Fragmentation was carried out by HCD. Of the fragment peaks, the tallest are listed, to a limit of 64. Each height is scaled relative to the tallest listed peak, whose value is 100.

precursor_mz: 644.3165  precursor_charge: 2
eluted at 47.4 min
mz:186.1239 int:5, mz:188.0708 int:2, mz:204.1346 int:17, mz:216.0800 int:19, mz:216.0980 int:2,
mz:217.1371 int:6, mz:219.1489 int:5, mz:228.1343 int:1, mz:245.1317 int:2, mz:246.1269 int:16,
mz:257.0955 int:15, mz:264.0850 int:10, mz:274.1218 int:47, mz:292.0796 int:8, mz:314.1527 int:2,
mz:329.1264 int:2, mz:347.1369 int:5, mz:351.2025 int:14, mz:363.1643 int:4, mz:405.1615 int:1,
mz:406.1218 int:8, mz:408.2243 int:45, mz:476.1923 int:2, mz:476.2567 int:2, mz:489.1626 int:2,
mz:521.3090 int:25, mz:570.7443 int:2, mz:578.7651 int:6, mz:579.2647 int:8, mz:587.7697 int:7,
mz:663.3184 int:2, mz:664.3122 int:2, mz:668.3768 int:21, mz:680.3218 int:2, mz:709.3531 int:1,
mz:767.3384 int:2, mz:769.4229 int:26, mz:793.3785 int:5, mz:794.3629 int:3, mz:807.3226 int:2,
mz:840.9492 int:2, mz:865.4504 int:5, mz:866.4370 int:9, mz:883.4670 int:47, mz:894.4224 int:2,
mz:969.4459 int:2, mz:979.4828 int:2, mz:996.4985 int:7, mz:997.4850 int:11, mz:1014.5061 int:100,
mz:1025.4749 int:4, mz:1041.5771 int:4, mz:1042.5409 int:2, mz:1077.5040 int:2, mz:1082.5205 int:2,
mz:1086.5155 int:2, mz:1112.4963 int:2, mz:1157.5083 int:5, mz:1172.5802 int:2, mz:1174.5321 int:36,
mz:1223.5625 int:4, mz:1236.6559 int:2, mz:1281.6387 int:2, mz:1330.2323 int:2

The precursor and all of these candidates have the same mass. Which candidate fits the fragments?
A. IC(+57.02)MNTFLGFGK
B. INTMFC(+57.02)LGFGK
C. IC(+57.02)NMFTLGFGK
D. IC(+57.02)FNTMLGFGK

Answer: A
The b and y ions that match come to 12 for A, 7 for B, 9 for C and 8 for D.

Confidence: almost certain
Fragment annotation: 204.1346 [y2+] | 351.2025 [y3+] | 408.2243 [y4+] | 521.3090 [y5+] | 668.3768 [y6+] | 769.4229 [y7+] | 883.4670 [y8+] | 1014.5061 [y9+] | 1174.5321 [y10+] | 587.7697 [y10++] | 274.1218 [b2+] | 405.1615 [b3+] | 186.1239 [y2-H2O+] | 865.4504 [y8-H2O+] | 866.4370 [y8-NH3+] | 996.4985 [y9-H2O+] | 997.4850 [y9-NH3+] | 1157.5083 [y10-NH3+] | 578.7651 [y10-H2O++] | 579.2647 [y10-NH3++] | 246.1269 [a2+] | 216.0980 [int(NT)] | 264.0850 [int(C(+57.02)M-CO)] | 292.0796 [int(C(+57.02)M)] | 329.1264 [int(MNT-H2O)] | 347.1369 [int(MNT)] | 363.1643 [int(NTF)] | 406.1218 [int(C(+57.02)MN)]